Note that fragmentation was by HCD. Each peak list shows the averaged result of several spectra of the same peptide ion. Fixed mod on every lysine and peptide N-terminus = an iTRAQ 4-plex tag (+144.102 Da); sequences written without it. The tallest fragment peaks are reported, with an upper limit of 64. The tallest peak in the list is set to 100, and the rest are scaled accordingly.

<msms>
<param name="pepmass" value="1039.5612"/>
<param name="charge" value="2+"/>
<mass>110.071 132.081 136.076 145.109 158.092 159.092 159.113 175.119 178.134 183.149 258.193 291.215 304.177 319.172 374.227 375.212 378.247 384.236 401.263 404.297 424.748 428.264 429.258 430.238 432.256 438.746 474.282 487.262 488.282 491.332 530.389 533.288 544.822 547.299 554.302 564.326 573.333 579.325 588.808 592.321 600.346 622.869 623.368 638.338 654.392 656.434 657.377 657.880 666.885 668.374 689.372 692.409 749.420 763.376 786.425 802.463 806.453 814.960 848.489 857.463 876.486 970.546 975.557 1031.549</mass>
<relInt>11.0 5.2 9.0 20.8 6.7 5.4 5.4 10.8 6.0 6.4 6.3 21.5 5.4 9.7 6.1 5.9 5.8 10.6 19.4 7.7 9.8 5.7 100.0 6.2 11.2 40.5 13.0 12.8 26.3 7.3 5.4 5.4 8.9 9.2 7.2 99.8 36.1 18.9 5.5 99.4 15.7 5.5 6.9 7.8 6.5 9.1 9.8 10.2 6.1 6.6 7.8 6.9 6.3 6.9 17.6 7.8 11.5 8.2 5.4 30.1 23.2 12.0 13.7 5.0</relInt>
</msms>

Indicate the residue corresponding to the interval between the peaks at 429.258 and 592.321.
The observed gap, 163.063, agrees with the residue mass of tyrosine (Y), 163.063.

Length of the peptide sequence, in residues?
17 amino acid residues.

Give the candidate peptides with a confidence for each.
IGNYPINLNENIFIGSR [99%]

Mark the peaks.
175.119 (y1), 319.172 (y3), 432.256 (y4), 579.325 (y5), 692.409 (y6), 806.453 (y7), 258.193 (b1), 429.258 (b3), 592.321 (b4), 689.372 (b5), 802.463 (b6), 158.092 (y1-NH3), 401.263 (a3), 564.326 (a4), 488.282 (int(NIFI)), 136.076 (immonium Y), 145.109 (whole tag)